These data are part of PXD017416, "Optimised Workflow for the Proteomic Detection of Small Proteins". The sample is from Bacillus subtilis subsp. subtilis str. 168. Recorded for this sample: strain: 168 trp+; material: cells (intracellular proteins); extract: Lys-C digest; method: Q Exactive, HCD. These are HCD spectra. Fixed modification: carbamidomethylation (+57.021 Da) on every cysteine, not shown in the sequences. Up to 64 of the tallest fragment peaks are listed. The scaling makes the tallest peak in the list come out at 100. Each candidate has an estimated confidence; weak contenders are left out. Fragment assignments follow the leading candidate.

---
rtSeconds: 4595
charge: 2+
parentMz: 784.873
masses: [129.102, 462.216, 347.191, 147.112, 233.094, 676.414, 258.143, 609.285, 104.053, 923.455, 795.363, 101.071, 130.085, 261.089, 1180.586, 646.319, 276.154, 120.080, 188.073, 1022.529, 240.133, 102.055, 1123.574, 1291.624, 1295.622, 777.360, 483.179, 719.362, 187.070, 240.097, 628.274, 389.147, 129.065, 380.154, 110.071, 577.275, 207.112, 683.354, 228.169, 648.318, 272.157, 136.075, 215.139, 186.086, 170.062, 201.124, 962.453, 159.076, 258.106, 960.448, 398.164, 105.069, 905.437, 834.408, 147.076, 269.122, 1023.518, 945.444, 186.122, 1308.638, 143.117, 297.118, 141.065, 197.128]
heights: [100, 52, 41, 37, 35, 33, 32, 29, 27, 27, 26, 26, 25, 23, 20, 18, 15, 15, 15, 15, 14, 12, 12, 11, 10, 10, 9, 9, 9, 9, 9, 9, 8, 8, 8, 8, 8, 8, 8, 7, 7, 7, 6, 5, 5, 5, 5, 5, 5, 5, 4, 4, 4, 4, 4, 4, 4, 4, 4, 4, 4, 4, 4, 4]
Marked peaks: y1-18 at 129.102 | y4 at 462.216 | y3 at 347.191 | y1 at 147.112 | a2 at 233.094 | y2-18 at 258.143 | y5 at 609.285 | imm(M) at 104.053 | y7 at 923.455 | y6 at 795.363 | imm(Q) at 101.071 | y1-17 at 130.085 | b2 at 261.089 | y10 at 1180.586 | y11-17(2+) at 646.319 | y2 at 276.154 | imm(F) at 120.080 | y8 at 1022.529 | imm(E) at 102.055 | y9 at 1123.574 | y11-17 at 1291.624 | y6-18 at 777.360 | N(deam)A internal at 187.070 | EQ-18 internal at 240.097 | b6-18 at 628.274 | b3 at 389.147 | KWFN(deam) internal at 577.275 | VK internal at 228.169 | QG internal at 186.086 | TV internal at 201.124 | GT internal at 159.076 | EQ internal at 258.106 | b8 at 960.448 | GT-18 internal at 141.065
Possible identities: {"MEQGTVKWFN(deam)AEK": "99%"}
Modified residues: deamidation on N10
Molecular formula: C70H105N17O22S
Monoisotopic mass: 1567.7341 Da
Explained intensity: 76%
Bond coverage: 11 of 12
Species: Bacillus subtilis
Neutral mass: 1567.731 Da
Residues the ladder does not order: M1-E2